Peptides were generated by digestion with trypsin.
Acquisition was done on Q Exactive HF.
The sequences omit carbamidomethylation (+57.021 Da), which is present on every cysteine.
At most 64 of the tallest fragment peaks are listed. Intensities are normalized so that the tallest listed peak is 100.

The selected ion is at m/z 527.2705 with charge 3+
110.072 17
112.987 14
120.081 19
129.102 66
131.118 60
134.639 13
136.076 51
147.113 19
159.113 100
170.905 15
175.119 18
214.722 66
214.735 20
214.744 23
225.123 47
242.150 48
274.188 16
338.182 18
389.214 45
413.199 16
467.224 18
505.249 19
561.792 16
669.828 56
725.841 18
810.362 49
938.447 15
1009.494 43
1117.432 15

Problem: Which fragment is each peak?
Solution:
175.119	y1
338.182	y2
467.224	y3
810.362	y6
938.447	y7
1009.494	y8
505.249	y8++
561.792	y9++
669.828	y11++
242.150	b2
225.123	b2-NH3
136.076	imm. Y

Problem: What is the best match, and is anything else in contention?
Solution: LQDTIAKVEDEYR
Certainty: 0.99

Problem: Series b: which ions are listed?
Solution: b2.

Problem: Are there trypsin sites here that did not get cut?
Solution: Total missed: 1 (after K7).

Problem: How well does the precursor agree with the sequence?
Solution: The error is +0.5 ppm relative to the theoretical m/z of 527.2703.

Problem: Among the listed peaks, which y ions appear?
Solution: y1, y2, y3, y6, y7, y8, y9 and y11.